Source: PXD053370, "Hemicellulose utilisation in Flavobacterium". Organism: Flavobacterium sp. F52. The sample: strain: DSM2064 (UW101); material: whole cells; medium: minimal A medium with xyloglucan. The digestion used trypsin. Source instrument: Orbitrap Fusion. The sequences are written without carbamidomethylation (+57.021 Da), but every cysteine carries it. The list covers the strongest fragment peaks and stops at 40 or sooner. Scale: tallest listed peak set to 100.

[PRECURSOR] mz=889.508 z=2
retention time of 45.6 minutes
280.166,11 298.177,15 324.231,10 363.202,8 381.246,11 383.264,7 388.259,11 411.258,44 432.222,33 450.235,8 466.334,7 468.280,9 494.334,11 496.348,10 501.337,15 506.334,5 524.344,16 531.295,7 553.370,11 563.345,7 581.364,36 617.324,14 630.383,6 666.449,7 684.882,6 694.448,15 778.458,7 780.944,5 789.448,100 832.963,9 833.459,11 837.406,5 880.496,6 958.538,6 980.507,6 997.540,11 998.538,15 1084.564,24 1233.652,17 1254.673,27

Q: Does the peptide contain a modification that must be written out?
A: No, nothing to report.

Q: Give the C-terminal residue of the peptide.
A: Lysine (K).

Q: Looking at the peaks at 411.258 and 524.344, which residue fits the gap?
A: Gap 113.086: leucine or isoleucine (L/I), residue mass 113.084.

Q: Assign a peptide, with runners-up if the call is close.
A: LSPILGLSGYFEILQK, probability 0.99

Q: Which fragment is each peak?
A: 280.166: b(3)-H2O, 298.177: b(3), 381.246: int. PILG, 383.264: a(4), 388.259: y(3), 411.258: b(4), 494.334: int. PILGL, 496.348: a(5), 501.337: y(4), 506.334: b(5)-H2O, 524.344: b(5), 553.370: a(6), 581.364: b(6), 630.383: y(5), 666.449: a(7), 694.448: b(7), 780.944: y(14)-NH3++, 789.448: y(14)++, 832.963: y(15)++, 833.459: y(15)++ iso1, 880.496: precursor-H2O++, 980.507: y(8)-NH3, 997.540: y(8), 1084.564: y(9), 1254.673: y(11)

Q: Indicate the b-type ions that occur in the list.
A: b3, b4, b5, b6 and b7.